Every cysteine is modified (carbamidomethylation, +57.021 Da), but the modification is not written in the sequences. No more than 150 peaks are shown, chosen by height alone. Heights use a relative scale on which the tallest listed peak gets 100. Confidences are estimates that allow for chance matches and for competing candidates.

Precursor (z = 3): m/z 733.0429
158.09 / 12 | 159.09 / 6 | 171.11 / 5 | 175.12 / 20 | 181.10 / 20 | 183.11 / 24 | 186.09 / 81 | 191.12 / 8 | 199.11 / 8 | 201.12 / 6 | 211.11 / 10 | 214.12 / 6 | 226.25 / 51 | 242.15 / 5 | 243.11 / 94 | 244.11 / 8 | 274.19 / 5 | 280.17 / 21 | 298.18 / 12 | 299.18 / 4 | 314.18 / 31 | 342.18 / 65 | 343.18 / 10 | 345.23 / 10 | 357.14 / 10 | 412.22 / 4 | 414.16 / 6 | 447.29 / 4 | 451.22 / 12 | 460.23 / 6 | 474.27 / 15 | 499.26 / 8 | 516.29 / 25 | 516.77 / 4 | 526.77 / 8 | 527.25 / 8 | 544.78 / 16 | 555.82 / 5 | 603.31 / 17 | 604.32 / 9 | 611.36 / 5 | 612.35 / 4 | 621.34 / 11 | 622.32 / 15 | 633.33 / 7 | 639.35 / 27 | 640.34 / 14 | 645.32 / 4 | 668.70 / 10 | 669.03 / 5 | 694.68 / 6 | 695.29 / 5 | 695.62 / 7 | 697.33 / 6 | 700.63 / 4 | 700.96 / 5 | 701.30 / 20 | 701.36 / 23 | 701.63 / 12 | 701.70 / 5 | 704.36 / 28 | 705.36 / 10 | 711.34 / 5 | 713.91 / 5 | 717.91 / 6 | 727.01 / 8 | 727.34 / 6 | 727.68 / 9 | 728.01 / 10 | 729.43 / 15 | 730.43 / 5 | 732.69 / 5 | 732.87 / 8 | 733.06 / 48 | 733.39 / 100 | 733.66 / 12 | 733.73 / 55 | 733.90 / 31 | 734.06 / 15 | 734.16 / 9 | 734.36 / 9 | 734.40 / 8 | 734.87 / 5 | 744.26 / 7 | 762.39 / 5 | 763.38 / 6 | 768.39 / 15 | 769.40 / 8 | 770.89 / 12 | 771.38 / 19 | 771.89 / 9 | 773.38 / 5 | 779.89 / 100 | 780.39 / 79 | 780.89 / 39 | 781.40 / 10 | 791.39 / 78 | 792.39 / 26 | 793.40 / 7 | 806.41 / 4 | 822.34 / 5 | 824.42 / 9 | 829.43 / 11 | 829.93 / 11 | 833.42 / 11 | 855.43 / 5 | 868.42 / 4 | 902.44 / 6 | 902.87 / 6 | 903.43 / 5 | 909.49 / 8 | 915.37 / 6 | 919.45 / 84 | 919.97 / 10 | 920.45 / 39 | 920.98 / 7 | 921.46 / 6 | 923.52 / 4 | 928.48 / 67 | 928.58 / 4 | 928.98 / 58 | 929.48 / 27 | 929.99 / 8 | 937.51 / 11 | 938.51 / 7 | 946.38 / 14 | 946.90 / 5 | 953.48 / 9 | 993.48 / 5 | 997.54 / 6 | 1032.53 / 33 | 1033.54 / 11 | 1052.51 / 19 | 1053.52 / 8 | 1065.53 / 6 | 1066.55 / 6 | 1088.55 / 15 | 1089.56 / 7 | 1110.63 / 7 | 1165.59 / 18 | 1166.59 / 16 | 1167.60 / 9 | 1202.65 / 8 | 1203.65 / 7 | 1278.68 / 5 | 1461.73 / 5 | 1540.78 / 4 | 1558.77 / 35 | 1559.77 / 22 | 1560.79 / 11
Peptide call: NAGVPTVPGSDGLLQSTEEAVR (0.99)
Chemical formula: C92H153N27O35
Theoretical neutral mass: 2196.1022 Da
Error: +2.1 ppm
Intensity explained: 62%
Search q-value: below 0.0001
Precursor neutral mass: 2196.107 Da
Order taken from the database: N1-A2, P5-T6, G9-D11
What each peak is: y1 +R = 175.12, y2 +V = 274.19, y3 +A = 345.23, y4 +E = 474.27, y5 +E = 603.31, y6 +T = 704.36, y7 +S = 791.39, y8 +Q = 919.45, y8++ = 460.23, y9 +L = 1032.53, y9++ = 516.77, y11 +GL = 1202.65, y14 +GSD = 1461.73, y15 +P = 1558.77, y15++ = 779.89, y16++ +V = 829.43, y18++ +PT = 928.48, b2 +NA = 186.09, b3 +G = 243.11, b4 +V = 342.18, b7 +PTV = 639.35, b12 = 1052.51, b13 +L = 1165.59, b14 +L = 1278.68, y7-H2O = 773.38, y8-H2O++ = 451.22, y15-H2O++ = 770.89, y15-NH3++ = 771.38, b7-H2O = 621.34, b7-NH3 = 622.32, a2 = 158.09, a4 = 314.18, a7 = 611.36, int. GL = 171.11, int. PT-H2O = 181.10, int. TV-H2O = 183.11, int. PT = 199.11, int. TV = 201.12, int. LQ = 242.15, int. VPT-H2O = 280.17, int. VPT = 298.18, int. PGSD = 357.14, int. PGSDG = 414.16, b3 13C = 244.11, int. VPT 13C = 299.18, b4 13C = 343.18, y5 13C = 604.32, y6 13C = 705.36, y15-NH3++ 13C = 771.89, y15++ 13C = 780.39, y15++ 13C2 = 780.89, y15++ 13C3 = 781.40, y7 13C = 792.39, y16++ 13C = 829.93, y8 13C = 920.45, y8 13C2 = 921.46, y18++ 13C = 928.98, y18++ 13C2 = 929.48, y9 13C = 1033.54, b12 13C = 1053.52, b13 13C = 1166.59, b13 13C2 = 1167.60, y11 13C = 1203.65, y15 13C = 1559.77

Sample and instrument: The sample is from Arabidopsis thaliana. Experimental condition: strain: Col-0; genotype: wild type; material: shoot; treatment: abscisic acid (ABA); dose: 50 µM; time: 90 min; extract: phosphopeptide enrichment (HAMMOC). Digestion: trypsin. Data were collected with HCD fragmentation on Q Exactive.